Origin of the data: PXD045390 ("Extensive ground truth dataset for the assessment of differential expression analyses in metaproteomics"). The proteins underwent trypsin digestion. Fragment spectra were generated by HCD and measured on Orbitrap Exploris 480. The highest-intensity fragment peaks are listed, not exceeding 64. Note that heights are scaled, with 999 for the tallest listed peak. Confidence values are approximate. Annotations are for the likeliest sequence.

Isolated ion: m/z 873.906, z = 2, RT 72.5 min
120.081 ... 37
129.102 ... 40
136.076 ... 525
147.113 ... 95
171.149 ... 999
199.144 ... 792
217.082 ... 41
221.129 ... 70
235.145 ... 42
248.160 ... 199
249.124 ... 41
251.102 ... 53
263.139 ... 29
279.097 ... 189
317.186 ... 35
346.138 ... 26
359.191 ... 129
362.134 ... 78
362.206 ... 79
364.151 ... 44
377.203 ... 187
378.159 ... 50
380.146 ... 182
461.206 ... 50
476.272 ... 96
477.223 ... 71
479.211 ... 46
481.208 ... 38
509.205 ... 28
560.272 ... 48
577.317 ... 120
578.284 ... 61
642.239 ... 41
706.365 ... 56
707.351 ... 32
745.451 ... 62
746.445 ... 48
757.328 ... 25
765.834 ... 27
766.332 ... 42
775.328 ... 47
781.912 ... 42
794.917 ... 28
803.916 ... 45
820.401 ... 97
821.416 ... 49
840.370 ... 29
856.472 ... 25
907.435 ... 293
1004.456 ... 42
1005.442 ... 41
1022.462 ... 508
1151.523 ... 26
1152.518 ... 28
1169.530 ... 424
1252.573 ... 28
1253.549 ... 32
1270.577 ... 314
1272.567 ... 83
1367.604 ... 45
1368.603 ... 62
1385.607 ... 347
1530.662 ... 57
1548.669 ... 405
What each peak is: {"147.113": "y1", "248.160": "y2", "377.203": "y3", "476.272": "y4", "577.317": "y5", "706.365": "y6", "820.401": "y7", "907.435": "y8", "1022.462": "y9", "1169.530": "y10", "1270.577": "y11", "1385.607": "y12", "1548.669": "y13", "199.144": "b2", "362.206": "b3", "578.284": "b5", "840.370": "b7", "129.102": "y1-H2O", "359.191": "y3-H2O", "1004.456": "y9-H2O", "1005.442": "y9-NH3", "1151.523": "y10-H2O", "1252.573": "y11-H2O", "1367.604": "y12-H2O", "1530.662": "y13-H2O", "765.834": "y13-H2O 2+", "560.272": "b5-H2O", "171.149": "a2", "217.082": "internal-DT", "221.129": "internal-TF-CO", "235.145": "internal-VY-CO", "249.124": "internal-TF", "251.102": "internal-YD-CO", "263.139": "internal-VY", "279.097": "internal-YD", "346.138": "internal-DTF-H2O", "362.134": "internal-YDT-H2O", "364.151": "internal-DTF", "380.146": "internal-YDT", "479.211": "internal-VYDT", "120.081": "F immonium", "136.076": "Y immonium", "766.332": "y13-H2O 2+ iso1", "1152.518": "y10-H2O iso1", "1368.603": "y12-H2O iso1"}
Rank 1: VVYDTFDSNETVETK
Reliability: 99%
PTMs: none | Chemical formula: C76H115N17O30 | Theoretical neutral mass: 1745.7996 Da | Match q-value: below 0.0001 | Order not shown by the fragments: none